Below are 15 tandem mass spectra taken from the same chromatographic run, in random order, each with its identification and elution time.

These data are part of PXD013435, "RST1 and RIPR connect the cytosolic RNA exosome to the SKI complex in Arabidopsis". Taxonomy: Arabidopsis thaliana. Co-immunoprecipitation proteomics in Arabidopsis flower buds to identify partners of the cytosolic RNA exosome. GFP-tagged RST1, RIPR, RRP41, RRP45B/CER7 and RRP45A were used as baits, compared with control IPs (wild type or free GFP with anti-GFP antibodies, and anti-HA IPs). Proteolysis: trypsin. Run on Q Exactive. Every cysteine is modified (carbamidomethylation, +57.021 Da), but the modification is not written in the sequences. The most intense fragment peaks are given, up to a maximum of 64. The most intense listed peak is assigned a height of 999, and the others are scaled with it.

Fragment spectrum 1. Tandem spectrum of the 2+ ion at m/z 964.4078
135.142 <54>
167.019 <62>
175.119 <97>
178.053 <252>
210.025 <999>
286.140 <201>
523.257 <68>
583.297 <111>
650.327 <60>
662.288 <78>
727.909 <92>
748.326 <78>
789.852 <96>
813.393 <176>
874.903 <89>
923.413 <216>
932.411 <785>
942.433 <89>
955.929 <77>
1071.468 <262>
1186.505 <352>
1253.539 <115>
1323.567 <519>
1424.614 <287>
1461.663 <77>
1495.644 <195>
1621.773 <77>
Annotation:
175.119 y1
286.140 b3
583.297 y4
662.288 y10^2+
748.326 y12^2+
813.393 y6
932.411 precursor-CH4SO^2+
942.433 y7
1071.468 y8
1186.505 y9
1323.567 y10
1424.614 y11
1495.644 y12
Match: DGLM(+15.99)ATHDEETENFFR
Confidence: firm, 99%
Elution time: 96.5 minutes

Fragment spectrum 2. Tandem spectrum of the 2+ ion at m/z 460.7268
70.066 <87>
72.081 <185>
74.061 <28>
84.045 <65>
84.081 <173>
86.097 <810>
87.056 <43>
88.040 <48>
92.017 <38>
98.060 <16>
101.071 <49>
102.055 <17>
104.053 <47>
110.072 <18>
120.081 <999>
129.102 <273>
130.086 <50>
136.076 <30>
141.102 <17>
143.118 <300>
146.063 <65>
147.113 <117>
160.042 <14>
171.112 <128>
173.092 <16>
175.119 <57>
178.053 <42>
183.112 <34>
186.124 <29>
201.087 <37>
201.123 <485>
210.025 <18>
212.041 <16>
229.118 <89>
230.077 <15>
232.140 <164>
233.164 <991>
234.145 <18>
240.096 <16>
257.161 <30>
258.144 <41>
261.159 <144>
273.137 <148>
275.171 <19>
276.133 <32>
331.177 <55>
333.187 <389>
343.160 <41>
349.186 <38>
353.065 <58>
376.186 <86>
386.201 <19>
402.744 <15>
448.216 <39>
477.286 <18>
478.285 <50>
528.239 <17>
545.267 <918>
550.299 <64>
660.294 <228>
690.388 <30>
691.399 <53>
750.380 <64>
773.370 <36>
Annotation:
70.066 imm P
74.061 imm T
86.097 imm L/I
88.040 imm D
120.081 imm F
175.119 y1
201.123 int(ID-CO)
229.118 int(ID)
232.140 y2
233.164 a2
261.159 b2
273.137 y5^2+
333.187 y3
376.186 b3
448.216 y4
528.239 y5-NH3
545.267 y5
660.294 y6
Match: FIDPDTGR
Confidence: firm, 99%
Elution time: 54.3 minutes

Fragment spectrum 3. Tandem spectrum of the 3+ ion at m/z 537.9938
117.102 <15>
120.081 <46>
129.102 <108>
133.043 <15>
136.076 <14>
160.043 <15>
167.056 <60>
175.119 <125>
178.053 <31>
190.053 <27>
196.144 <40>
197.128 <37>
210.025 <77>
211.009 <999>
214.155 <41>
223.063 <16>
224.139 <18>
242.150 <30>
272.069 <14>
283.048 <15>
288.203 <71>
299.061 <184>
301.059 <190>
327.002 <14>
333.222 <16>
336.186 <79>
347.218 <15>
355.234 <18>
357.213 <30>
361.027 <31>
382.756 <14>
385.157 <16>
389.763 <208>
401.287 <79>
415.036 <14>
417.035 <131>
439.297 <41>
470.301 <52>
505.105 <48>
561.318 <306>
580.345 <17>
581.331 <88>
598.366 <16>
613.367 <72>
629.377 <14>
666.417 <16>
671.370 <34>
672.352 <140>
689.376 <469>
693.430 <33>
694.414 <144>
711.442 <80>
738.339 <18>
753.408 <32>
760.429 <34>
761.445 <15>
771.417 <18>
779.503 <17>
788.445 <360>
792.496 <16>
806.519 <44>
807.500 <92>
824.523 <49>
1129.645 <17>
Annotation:
133.043 imm C(cam)
175.119 y1
214.155 a2
224.139 b2-H2O
242.150 b2
288.203 y2
347.218 b6-H2O^2+
355.234 b3
357.213 int(LKD)
401.287 y3
561.318 y4
580.345 b5-H2O
581.331 b5-NH3
629.377 y10^2+
672.352 y5-NH3
689.376 y5
693.430 b6-H2O
694.414 b6-NH3
711.442 b6
771.417 y6-NH3
788.445 y6
806.519 b7-H2O
807.500 b7-NH3
824.523 b7
1129.645 y9
Match: QLLKDLIVQCLLR
Confidence: firm, 99%
Elution time: 135.7 minutes

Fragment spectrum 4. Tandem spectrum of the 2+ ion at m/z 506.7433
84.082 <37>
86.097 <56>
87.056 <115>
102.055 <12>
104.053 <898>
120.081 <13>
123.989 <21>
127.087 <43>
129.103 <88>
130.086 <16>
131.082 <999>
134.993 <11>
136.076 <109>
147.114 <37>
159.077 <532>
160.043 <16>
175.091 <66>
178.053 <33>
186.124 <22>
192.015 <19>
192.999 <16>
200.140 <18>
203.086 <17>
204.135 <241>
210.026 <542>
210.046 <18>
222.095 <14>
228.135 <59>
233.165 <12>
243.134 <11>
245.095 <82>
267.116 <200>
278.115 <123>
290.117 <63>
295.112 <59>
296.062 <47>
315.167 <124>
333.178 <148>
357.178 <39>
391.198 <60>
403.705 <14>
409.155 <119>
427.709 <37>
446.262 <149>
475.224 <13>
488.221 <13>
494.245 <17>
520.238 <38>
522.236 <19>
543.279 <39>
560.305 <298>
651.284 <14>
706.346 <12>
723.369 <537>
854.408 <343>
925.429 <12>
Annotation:
84.082 imm K-NH3
86.097 imm L/I
87.056 imm N
102.055 imm E
104.053 imm M
129.103 y1-H2O
130.086 y1-NH3
131.082 a2
136.076 imm Y
147.114 y1
159.077 b2
175.091 int(AM-CO)
186.124 y2-H2O
200.140 int(NL-CO)
203.086 int(AM)
204.135 y2
228.135 int(NL)
243.134 int(LE)
267.116 int(MY-CO)
278.115 int(YN)
290.117 b3
295.112 int(MY)
315.167 y3-H2O
333.178 y3
357.178 int(NLE)
391.198 int(YNL)
409.155 int(MYN)
427.709 y7^2+
446.262 y4
520.238 int(YNLE)
522.236 int(MYNL)
543.279 y5-NH3
560.305 y5
706.346 y6-NH3
723.369 y6
854.408 y7
Match: SAMYNLEGK
Confidence: firm, 99%
Elution time: 62.5 minutes

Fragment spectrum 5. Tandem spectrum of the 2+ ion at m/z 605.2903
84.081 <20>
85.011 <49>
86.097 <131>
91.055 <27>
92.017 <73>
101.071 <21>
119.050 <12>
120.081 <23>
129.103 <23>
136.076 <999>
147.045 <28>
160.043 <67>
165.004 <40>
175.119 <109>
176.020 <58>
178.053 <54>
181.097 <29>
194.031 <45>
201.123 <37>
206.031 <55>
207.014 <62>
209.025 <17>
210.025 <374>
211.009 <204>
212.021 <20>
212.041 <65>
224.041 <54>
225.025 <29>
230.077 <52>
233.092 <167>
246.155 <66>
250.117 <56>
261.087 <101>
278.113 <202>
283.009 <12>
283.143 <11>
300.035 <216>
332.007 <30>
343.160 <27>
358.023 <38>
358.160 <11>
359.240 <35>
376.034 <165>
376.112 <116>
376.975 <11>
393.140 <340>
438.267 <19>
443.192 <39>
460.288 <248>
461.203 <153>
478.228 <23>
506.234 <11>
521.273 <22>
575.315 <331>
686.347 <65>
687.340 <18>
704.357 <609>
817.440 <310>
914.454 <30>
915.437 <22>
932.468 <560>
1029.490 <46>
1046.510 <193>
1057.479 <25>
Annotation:
86.097 imm L/I
136.076 imm Y
175.119 y1
230.077 int(ND)
246.155 y2
250.117 a2
261.087 b2-NH3
278.113 b2
343.160 int(NDL)
358.160 int(DLE)
359.240 y3
376.112 b3-NH3
393.140 b3
460.288 y4
575.315 y5
686.347 y6-H2O
704.357 y6
817.440 y7
914.454 y8-H2O
915.437 y8-NH3
932.468 y8
1029.490 y9-NH3
1046.510 y9
Match: YNDLEDTLAR
Confidence: firm, 99%
Elution time: 83.1 minutes

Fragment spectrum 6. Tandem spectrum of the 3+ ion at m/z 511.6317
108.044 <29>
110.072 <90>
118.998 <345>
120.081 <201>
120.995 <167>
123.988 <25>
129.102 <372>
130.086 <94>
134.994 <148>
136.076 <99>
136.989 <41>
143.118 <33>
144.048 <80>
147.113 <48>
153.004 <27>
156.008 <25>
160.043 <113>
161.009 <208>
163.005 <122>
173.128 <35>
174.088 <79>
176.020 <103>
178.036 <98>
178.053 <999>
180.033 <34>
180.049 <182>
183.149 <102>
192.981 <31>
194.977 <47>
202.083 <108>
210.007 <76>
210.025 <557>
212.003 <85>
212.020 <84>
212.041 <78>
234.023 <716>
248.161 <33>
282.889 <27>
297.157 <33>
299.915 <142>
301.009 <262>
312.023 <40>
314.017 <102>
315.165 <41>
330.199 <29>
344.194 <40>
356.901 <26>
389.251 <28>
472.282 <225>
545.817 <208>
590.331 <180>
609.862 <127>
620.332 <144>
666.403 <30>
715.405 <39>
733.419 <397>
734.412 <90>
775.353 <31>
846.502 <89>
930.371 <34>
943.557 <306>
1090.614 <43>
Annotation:
120.081 imm F
129.102 y1-H2O
130.086 y1-NH3
147.113 y1
174.088 a2
202.083 b2
248.161 y2
297.157 b3-H2O
315.165 b3
344.194 b6^2+
389.251 int(IKF)
472.282 y8^2+
545.817 y9^2+
590.331 b5
609.862 y10^2+
620.332 y5
666.403 y11^2+
715.405 y6-H2O
733.419 y6
846.502 y7
943.557 y8
1090.614 y9
Match: NSIKFPILDRTTK
Confidence: firm, 99%
Elution time: 87.1 minutes

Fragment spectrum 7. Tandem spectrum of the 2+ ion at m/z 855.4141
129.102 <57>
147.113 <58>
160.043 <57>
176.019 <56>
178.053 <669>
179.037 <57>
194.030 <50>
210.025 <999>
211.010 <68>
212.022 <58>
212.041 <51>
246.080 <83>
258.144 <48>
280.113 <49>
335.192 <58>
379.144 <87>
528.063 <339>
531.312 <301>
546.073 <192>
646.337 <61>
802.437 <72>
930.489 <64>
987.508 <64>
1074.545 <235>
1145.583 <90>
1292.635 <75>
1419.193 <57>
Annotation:
129.102 y1-H2O
147.113 y1
258.144 b3
335.192 y3
379.144 int(CFA)
531.312 y5
646.337 y6
802.437 y8
930.489 y10
987.508 y11
1074.545 y12
1145.583 y13
1292.635 y14
Match: TGVCFASGGAGVDPVTSK
Confidence: firm, 99%
Elution time: 88.0 minutes

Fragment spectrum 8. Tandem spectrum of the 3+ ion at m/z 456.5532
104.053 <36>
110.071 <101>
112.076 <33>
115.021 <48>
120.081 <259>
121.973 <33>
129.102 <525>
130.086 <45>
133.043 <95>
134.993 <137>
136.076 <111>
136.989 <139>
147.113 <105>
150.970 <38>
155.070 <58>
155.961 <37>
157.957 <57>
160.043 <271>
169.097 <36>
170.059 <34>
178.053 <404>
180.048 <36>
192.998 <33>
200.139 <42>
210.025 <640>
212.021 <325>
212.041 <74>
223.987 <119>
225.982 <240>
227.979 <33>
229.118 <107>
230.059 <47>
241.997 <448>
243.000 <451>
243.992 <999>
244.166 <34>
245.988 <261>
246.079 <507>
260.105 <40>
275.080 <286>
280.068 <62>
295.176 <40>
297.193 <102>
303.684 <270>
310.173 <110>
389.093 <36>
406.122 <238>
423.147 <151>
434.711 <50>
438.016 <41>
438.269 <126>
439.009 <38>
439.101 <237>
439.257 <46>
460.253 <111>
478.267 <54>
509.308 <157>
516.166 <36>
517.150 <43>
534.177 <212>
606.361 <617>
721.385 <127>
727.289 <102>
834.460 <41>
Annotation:
104.053 imm M
129.102 y1-H2O
130.086 y1-NH3
133.043 a1
136.076 imm Y
147.113 y1
275.080 b2
295.176 y5-NH3^2+
297.193 int(PAK)
303.684 y5^2+
310.173 y2
389.093 b3-NH3
406.122 b3
438.269 y3
460.253 int(PAKY)
509.308 y4
516.166 b4-H2O
517.150 b4-NH3
534.177 b4
606.361 y5
721.385 y6
834.460 y7
Match: CNMQIDPAKYK
Confidence: firm, 99%
Elution time: 64.9 minutes

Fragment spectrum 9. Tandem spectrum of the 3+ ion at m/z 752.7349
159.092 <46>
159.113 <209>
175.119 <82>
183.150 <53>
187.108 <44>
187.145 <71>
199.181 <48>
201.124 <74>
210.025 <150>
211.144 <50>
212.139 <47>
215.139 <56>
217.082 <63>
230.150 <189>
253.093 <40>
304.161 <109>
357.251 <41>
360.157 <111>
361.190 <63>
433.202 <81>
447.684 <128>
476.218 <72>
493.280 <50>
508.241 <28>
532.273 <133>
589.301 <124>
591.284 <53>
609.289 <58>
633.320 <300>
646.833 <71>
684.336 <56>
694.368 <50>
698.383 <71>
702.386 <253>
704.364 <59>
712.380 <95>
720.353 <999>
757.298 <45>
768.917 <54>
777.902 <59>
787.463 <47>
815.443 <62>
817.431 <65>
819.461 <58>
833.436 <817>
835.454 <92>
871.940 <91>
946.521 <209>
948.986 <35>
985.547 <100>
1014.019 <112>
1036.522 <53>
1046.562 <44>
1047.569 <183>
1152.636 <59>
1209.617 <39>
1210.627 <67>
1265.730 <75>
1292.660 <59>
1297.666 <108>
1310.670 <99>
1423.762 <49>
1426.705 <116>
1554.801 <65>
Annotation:
175.119 y1
187.145 int(TI-CO)
201.124 int(LS)
212.139 b2-H2O
215.139 int(TI)
217.082 int(ES)
230.150 b2
304.161 y2
360.157 int(MDL)
361.190 b3
433.202 y3
476.218 b4
508.241 int(KESY)
532.273 y4
589.301 b5
633.320 y5
646.833 b11-H2O^2+
702.386 b6
712.380 b12^2+
720.353 y6
768.917 b13^2+
777.902 y13^2+
833.436 y7
946.521 y8
1014.019 y17^2+
1046.562 b9
1047.569 y9
1209.617 b10
1210.627 y10
1292.660 b11-H2O
1297.666 y11
1310.670 b11
1423.762 b12
1426.705 y12
1554.801 y13
Match: TKMDLIKESYTILSTVEER
Confidence: firm, 99%
Elution time: 138.5 minutes

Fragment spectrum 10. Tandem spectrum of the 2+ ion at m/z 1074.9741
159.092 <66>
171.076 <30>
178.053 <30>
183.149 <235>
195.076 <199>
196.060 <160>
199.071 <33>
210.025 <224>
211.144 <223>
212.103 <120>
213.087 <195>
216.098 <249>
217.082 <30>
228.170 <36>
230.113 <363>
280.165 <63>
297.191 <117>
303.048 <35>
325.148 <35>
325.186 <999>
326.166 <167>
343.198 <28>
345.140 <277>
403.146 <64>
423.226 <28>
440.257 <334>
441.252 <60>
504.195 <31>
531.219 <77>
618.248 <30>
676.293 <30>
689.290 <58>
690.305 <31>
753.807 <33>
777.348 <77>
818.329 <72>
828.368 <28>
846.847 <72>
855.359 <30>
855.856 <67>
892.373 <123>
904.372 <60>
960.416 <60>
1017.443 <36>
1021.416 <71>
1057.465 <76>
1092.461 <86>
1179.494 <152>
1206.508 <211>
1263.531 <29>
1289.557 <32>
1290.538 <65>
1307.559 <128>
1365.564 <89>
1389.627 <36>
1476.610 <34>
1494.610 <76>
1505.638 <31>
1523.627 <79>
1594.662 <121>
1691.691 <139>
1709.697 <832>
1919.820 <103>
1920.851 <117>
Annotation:
159.092 imm W
183.149 int(PL-CO)
199.071 b2-NH3
211.144 int(PL)
212.103 y2-H2O
213.087 y2-NH3
216.098 b2
217.082 int(SE)
230.113 y2
325.186 y3-H2O
326.166 y3-NH3
343.198 y3
345.140 b3
403.146 int(SEAD)
423.226 y4-NH3
440.257 y4
531.219 b4
618.248 b5
689.290 b6
753.807 b13-NH3^2+
818.329 b7
846.847 b15-NH3^2+
855.359 b15^2+
960.416 b17^2+
1017.443 b18^2+
1057.465 b9-H2O
1206.508 b10
1289.557 b11-H2O
1290.538 b11-NH3
1307.559 b11
1505.638 b13-H2O
1523.627 b13
1594.662 b14
1691.691 b15-H2O
1709.697 b15
1919.820 b17
Match: SQEWSAEKEMTSEADPLNP
Confidence: firm, 99%
Elution time: 112.8 minutes

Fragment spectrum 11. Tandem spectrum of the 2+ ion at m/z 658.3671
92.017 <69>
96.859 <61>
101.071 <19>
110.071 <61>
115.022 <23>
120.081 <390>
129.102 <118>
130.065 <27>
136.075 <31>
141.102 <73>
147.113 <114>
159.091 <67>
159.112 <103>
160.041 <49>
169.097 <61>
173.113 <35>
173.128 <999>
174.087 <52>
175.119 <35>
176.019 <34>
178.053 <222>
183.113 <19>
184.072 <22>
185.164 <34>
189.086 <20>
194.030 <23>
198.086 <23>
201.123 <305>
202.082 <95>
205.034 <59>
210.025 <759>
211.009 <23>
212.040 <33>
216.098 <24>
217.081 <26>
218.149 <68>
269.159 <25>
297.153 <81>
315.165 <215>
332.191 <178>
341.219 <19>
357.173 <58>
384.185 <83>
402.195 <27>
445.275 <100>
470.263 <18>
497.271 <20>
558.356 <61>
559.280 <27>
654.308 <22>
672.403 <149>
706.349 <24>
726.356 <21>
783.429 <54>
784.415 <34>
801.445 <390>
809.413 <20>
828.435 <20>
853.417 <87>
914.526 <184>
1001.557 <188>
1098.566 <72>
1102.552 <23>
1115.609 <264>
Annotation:
129.102 y1-H2O
147.113 y1
173.128 a2
174.087 int(NS-CO)
183.113 b2-H2O
184.072 int(NS-H2O)
201.123 b2
202.082 int(NS)
218.149 y2
297.153 b3-H2O
315.165 b3
332.191 y3
341.219 int(NLL)
357.173 int(LEN)
384.185 b4-H2O
402.195 b4
445.275 y4
470.263 int(LENL)
497.271 b5-H2O
558.356 y5
672.403 y6
783.429 y7-H2O
784.415 y7-NH3
801.445 y7
914.526 y8
1001.557 y9
1098.566 b10
1115.609 y10
Match: SINSLENLLNAK
Confidence: firm, 99%
Elution time: 120.3 minutes

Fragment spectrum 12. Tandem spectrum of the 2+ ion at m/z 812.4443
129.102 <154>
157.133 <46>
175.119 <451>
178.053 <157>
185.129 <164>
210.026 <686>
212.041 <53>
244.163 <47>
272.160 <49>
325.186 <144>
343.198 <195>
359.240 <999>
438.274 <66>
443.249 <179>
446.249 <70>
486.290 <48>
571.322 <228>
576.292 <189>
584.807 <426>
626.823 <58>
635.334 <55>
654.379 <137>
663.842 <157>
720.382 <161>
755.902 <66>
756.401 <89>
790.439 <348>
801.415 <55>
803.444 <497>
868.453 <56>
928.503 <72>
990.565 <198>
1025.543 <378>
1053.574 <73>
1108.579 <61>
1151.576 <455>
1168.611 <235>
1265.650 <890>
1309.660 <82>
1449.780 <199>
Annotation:
157.133 a2
175.119 y1
185.129 b2
272.160 int(IGT)
343.198 int(AIGT)
359.240 y3
438.274 b5-H2O
443.249 y8^2+
571.322 y5
576.292 y11-NH3^2+
584.807 y11^2+
626.823 y12-NH3^2+
635.334 y12^2+
663.842 y13^2+
720.382 y14^2+
755.902 y15^2+
756.401 y15^2+ isotope
803.444 precursor-H2O^2+
1053.574 b11
1151.576 y11-NH3
1168.611 y11
1265.650 b13
1309.660 y13-NH3
1449.780 b15
Match: IAIGTPGEASRPDAIR
Confidence: firm, 99%
Elution time: 72.8 minutes

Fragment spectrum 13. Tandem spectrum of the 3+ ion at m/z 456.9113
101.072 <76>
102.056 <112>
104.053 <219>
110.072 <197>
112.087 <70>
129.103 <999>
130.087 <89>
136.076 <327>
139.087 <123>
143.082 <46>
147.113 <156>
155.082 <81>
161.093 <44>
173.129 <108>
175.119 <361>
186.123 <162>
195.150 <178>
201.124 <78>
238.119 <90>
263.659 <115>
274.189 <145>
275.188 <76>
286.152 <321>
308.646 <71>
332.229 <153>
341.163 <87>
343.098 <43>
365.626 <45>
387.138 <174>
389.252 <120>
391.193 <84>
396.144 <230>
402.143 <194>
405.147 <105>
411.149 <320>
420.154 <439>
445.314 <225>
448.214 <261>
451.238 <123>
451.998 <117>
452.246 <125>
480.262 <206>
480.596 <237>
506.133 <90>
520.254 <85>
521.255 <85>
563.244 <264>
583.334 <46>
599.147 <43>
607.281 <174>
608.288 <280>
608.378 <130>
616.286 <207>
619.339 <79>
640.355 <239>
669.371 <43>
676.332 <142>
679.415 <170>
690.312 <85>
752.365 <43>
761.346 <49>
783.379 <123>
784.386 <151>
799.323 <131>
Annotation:
101.072 imm Q
102.056 imm E
104.053 imm M
110.072 imm H
112.087 imm R-NH3
175.119 y1
186.123 y3-H2O^2+
263.659 y4^2+
308.646 b5^2+
389.252 y3
451.238 precursor-NH3^3+
583.334 y5
616.286 b5
619.339 y11^2+
640.355 y6
Match: MREAQLGGHTLR
Confidence: good, 95%
Probable second peptide in the scan: MKETAEAYLGKK/3 at m/z 456.91, with y1 147.113, y3 332.229, y4 445.314, y5 608.378, y6 679.415, b6 690.312, b7 761.346
Elution time: 51.1 minutes

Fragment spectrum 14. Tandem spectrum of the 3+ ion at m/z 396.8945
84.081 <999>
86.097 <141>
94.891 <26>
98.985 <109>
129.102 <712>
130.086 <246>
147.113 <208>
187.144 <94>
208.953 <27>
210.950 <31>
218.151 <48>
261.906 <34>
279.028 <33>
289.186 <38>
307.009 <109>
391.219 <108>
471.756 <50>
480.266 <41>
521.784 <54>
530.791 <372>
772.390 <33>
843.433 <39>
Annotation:
84.081 imm K-NH3
86.097 imm L/I
129.102 y1-H2O
130.086 y1-NH3
147.113 y1
218.151 y2
289.186 y3
391.219 precursor-NH3^3+
471.756 y9-NH3^2+
480.266 y9^2+
521.784 b10^2+
530.791 y10^2+
Match: KTQGRESIAAK
Confidence: firm, 99%
Elution time: 12.6 minutes

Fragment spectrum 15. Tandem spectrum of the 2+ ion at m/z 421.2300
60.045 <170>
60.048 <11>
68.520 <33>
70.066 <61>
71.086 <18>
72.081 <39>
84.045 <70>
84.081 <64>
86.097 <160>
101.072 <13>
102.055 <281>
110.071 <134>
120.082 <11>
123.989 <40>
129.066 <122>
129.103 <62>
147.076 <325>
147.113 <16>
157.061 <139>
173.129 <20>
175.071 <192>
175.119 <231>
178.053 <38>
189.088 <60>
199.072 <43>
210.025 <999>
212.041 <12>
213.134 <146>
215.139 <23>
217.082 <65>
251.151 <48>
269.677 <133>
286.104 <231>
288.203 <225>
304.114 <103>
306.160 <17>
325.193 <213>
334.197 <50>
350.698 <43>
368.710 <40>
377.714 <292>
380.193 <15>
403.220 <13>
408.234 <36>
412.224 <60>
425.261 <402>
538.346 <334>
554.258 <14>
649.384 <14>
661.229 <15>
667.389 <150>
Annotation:
60.045 a1
84.045 imm E-H2O
86.097 imm L/I
102.055 imm E
110.071 imm H
147.076 a2
157.061 b2-H2O
175.071 b2
175.119 y1
189.088 int(SE-CO)
199.072 int(SE-H2O)
217.082 int(SE)
251.151 int(LH)
269.677 y4^2+
286.104 b3-H2O
288.203 y2
304.114 b3
325.193 y5-H2O^2+
334.197 y5^2+
368.710 y6-H2O^2+
377.714 y6^2+
380.193 int(ELH)
408.234 y3-NH3
412.224 precursor-H2O^2+
425.261 y3
538.346 y4
554.258 b5
649.384 y5-H2O
667.389 y5
Match: SSELHIR
Confidence: firm, 99%
Elution time: 31.2 minutes